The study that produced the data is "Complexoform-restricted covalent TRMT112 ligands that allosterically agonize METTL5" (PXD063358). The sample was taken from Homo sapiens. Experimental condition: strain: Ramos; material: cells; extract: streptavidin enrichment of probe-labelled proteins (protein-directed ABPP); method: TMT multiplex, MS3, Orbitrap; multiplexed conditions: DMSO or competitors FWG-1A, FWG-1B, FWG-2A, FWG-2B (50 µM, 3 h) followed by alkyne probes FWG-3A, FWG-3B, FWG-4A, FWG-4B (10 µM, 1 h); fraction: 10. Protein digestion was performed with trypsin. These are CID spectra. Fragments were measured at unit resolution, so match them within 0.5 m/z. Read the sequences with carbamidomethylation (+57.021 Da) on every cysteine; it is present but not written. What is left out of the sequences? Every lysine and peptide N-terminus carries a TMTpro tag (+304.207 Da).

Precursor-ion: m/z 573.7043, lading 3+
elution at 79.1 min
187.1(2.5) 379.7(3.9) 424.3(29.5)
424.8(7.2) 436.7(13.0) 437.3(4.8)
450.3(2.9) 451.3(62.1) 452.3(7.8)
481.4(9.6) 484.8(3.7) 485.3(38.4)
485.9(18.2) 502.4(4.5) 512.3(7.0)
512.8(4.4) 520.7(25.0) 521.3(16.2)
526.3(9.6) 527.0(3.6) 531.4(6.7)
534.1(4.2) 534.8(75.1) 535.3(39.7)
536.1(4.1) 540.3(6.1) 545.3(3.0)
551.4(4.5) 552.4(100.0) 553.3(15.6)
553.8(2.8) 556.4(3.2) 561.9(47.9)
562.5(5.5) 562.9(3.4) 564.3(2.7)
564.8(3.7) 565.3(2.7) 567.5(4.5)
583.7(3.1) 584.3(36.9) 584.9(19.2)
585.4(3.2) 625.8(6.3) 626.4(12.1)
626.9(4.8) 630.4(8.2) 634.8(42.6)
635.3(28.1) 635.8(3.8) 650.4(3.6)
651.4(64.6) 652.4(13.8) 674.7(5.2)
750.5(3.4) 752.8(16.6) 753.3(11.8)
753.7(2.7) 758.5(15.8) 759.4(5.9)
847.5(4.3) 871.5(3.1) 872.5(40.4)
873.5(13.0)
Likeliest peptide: LIVQNPVVTK 99%
Monoisotopic mass: 1718.0951 Da; Explained intensity: 64%; Cleavages seen: 8 of 9; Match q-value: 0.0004; Protein: Ubiquitin carboxyl-terminal hydrolase 34 (USP34, Q70CQ2); Protein's organism: Homo sapiens; Order taken from the database: L1-I2
Assigned peaks: 424.3 [y5++], 436.7 [b5++], 451.3 [y1], 452.3 [y1 M+1], 481.4 [y6++], 485.3 [b6++], 526.3 [b7-H2O++ or b7-NH3++], 531.4 [b2], 534.8 [b7++], 552.4 [y2], 553.3 [y2 M+1], 584.3 [b8++], 626.4 [b9-H2O++ or b9-NH3++], 630.4 [b3], 634.8 [b9++], 651.4 [y3], 652.4 [y3 M+1], 750.5 [y4], 758.5 [b4], 759.4 [b4 M+1], 847.5 [y5], 872.5 [b5], 873.5 [b5 M+1]